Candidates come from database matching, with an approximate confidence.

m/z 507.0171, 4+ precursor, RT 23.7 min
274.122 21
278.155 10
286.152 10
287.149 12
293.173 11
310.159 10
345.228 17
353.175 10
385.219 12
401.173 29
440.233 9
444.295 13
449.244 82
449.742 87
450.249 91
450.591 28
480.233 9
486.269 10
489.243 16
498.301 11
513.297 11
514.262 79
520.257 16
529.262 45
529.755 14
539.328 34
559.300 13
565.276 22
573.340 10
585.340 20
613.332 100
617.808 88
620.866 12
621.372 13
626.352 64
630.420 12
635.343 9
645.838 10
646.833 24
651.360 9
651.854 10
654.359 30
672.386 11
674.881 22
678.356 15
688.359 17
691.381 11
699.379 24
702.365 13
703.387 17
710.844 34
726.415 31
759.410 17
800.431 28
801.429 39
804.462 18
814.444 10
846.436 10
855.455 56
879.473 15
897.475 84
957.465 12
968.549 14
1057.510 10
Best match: ERDIVLELC[+57.0215]PTSNLHTK - 0.50 / ERDLVLELC[+57.0215]PTSNLHTK - 0.50
Labelled peaks for the first candidate: b5 (613.332) | y8(2+)+i (449.742) | y8 (897.475) | y8(2+) (449.244) | b4 (514.262) | b7 (855.455) | y9(2+) (529.262) | b6 (726.415) | b3 (401.173) | y7 (800.431) | y6 (699.379) | LC[+57.0215] internal (274.122) | a5 (585.340) | y9-18(2+) (520.257) | y8-18 (879.473) | b8 (968.549) | y3 (385.219) | y4 (498.301) | b2 (286.152) | a4 (486.269) | y9 (1057.510) | y9(3+) (353.175) | y8-18(2+) (440.233)

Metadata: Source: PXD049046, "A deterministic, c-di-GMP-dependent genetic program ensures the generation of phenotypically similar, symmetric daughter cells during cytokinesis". Sample origin: Myxococcus xanthus. Digestion enzyme: trypsin. Instrument: Orbitrap Exploris 480 (fragmentation by HCD).